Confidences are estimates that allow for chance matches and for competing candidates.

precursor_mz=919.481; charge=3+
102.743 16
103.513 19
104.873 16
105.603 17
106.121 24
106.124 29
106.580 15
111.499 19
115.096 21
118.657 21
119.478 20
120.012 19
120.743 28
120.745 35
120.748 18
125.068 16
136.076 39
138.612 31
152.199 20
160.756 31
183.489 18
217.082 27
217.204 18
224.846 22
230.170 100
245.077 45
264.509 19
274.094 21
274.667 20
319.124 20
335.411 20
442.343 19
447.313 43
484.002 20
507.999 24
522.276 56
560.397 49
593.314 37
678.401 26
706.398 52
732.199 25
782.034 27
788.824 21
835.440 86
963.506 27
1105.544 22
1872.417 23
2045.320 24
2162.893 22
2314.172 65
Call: (+229.16)-YEALEQYDEADEVLDAIIAK(+229.16) [fairly high]
Modifications: a TMT 6/10/11-plex tag on the N-terminus and a TMT 6/10/11-plex tag on K20 | Calculated monoisotopic mass: 2755.4210 Da | Intensity explained: 35% | Cleavages seen: 7 of 19 | Neutral mass: 2755.421 Da
Interpreted peaks:
immonium Y: 136.076
cleaved tag: 230.170
y2: 447.313
b2: 522.276
y3: 560.397
b3: 593.314
a4: 678.401
b4: 706.398
b5: 835.440
b6: 963.506

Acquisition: Sample species: Drosophila melanogaster. Experimental condition: material: whole embryos; time: 3-5 h after egg laying (post-MZT); extract: iPOND streptavidin pull-down of EdU-labelled nascent chromatin; multiplexed conditions: EdU pulse and thymidine chase replicates. The protein sample was treated with trypsin for digestion. Fragmentation technique: HCD.